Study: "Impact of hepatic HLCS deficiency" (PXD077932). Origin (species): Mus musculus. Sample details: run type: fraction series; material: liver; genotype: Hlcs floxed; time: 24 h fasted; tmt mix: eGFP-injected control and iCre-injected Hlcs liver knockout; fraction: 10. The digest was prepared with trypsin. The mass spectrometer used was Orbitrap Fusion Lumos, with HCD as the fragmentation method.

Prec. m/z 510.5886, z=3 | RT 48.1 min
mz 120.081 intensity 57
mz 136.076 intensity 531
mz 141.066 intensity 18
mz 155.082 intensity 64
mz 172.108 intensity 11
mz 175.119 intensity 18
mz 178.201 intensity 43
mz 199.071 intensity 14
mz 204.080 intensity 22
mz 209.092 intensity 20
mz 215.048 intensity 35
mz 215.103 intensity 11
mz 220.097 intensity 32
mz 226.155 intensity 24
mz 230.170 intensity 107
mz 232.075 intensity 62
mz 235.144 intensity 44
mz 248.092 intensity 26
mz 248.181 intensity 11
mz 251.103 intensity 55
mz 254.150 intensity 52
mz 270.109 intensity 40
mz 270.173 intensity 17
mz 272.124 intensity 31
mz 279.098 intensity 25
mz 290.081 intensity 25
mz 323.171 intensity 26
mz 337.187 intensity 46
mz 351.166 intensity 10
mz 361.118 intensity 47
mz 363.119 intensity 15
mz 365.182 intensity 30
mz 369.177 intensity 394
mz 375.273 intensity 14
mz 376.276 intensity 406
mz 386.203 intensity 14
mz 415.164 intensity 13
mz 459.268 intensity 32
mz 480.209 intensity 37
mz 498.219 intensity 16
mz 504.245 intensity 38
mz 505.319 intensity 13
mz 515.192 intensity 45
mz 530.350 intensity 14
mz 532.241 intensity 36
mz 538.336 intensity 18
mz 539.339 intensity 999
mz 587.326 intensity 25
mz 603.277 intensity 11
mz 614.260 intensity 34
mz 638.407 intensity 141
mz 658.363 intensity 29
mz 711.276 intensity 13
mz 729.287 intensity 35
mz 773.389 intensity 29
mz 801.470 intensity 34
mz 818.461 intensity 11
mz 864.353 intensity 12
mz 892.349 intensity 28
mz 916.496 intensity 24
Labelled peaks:
mz,ion
136.08,immonium Y
155.08,int(PG)
204.08,a2+
215.10,int(VD)
230.17,tag ion
232.08,b2+
251.10,int(DY-CO)
254.15,int(PGV)
270.17,y2++
272.12,int(GVD)
279.10,int(DY)
290.08,int(C(cam)E)
361.12,b3+
369.18,int(PGVD)
376.28,y1+
515.19,b5+
532.24,int(PGVDY)
539.34,y2+
614.26,b6+
638.41,y3+
711.28,b7-H2O+
729.29,b7+
801.47,y4+
864.35,a8+
892.35,b8+
916.50,y5+
Possible identities:
  AC(cam)EPGVDYVYK(tmt) (prob. 0.99)
Modifications: carbamidomethylation on C2 and a TMT 6/10/11-plex tag on K11; Formula: C66[13C]4H105N14[15N]O21S; Calculated mass: 1528.7435 Da; Precursor error: +0.3 ppm; Share of listed intensity explained: 80%; Neutral mass: 1528.744 Da